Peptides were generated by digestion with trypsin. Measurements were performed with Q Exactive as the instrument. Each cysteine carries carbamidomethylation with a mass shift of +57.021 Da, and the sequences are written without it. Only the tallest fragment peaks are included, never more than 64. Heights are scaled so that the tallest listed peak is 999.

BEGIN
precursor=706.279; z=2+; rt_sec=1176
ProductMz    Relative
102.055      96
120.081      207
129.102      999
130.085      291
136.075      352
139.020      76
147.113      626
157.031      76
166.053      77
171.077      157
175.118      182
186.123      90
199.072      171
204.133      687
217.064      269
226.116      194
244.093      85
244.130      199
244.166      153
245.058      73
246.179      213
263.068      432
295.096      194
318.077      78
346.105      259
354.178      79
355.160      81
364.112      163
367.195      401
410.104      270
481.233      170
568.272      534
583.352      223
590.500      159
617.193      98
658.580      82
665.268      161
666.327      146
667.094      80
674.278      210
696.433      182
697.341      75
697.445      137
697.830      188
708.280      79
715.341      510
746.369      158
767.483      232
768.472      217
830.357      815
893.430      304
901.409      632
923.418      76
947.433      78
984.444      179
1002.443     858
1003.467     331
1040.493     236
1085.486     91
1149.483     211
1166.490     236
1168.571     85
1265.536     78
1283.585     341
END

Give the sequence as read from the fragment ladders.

The precursor sits at m/z 706.279 with charge 2+, so the neutral mass is 1410.543 Da.

Take water plus a proton (19.018) as the start and read the y series from the C-terminus:
y1 147.113: +128.095 = K
y2 204.133: +57.020 = G
y3 367.195: +163.062 = Y
y4 481.233: +114.038 = N
y5 568.272: +87.039 = S
y6 715.341: +147.069 = F
y7 830.357: +115.016 = D
y8 901.409: +71.052 = A
y9 1002.443: +101.034 = T
y10 1149.483: +147.040 = M(+15.99)
End of the y ladder to MH+: 262.07 = a gap consistent with D + M(+15.99), or M + M

Reading from the N-terminal end, the b series starts at a proton (1.007):
b2 263.068: +262.061 = a gap consistent with D + M(+15.99)
b3 410.104: +147.036 = M(+15.99)

That gives [gap 262.061]M(ox)TADFSNYGK; these steps do not settle the rest.

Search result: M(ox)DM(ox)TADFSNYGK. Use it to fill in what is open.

262.061: M(ox)D, 262.062 by calculation
The peptide's calculated mass is 1410.543 Da.

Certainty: 99%
Labelled peaks:
129.10	y1-H2O
1002.44	y9
830.36	y7
204.13	y2
901.41	y8
147.11	y1
568.27	y5
715.34	y6
263.07	b2
367.20	y3
136.08	Imm-Y
130.09	y1-NH3
410.10	b3
346.11	b3-CH4SO
1149.48	y10
674.28	prec-CH4SO(2+)
120.08	Imm-F
984.44	y9-H2O
199.07	b2-CH4SO
481.23	y4
364.11	int. DM(ox)T
1085.49	y10-CH4SO
186.12	y2-H2O
697.34	y6-H2O
245.06	b2-H2O
Probable second peptide in the scan: KDQFFEQNEVK, 2+, precursor 706.35. Ions: b2 244.13, y2 246.18, y6 746.37, y7 893.43, b7 923.42, y8 1040.49, y10 1283.59